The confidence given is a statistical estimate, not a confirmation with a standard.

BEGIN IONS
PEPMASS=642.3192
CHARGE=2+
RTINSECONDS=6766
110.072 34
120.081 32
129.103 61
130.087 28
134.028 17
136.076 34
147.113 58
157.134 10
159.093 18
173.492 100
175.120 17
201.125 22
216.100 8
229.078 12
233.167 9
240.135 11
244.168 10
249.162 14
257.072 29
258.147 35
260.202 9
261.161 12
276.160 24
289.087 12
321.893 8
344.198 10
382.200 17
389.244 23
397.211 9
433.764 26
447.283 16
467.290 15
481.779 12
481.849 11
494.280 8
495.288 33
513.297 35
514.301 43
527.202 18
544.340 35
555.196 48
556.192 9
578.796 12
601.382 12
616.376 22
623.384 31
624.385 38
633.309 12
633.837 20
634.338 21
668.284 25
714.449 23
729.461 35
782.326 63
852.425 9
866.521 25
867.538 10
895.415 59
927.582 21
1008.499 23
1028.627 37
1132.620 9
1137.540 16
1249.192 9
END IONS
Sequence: [Formyl]-VC[Carboxymethyl]EHLNLLEK
Chance of being right: 90%
Modified residues: formylation on the N-terminus and carboxymethylation on C2
Formula: C55H90N14O19S
Intensity explained: 42%
Bond coverage: 9 of 9
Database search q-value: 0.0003
Order not shown by the fragments: none
Peak labels: {"y1": 147.113, "y2": 276.160, "y3": 389.244, "y5": 616.376, "y6": 729.461, "y7": 866.521, "y7(2+)": 433.764, "y9(2+)": 578.796, "b2": 289.087, "b4": 555.196, "b5": 668.284, "b6": 782.326, "b7": 895.415, "b8": 1008.499, "b9": 1137.540, "y1-H2O": 129.103, "y1-NH3": 130.087, "y2-H2O": 258.147, "a4": 527.202, "H immonium": 110.072}

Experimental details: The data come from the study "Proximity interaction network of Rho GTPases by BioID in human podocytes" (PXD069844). The sample material stems from Homo sapiens. The sample: material: immortalized podocytes, streptavidin pulldown; treatment: BioID bait Rac1; genotype: wild type. For digestion, trypsin was used. Analysis was carried out on Orbitrap Fusion.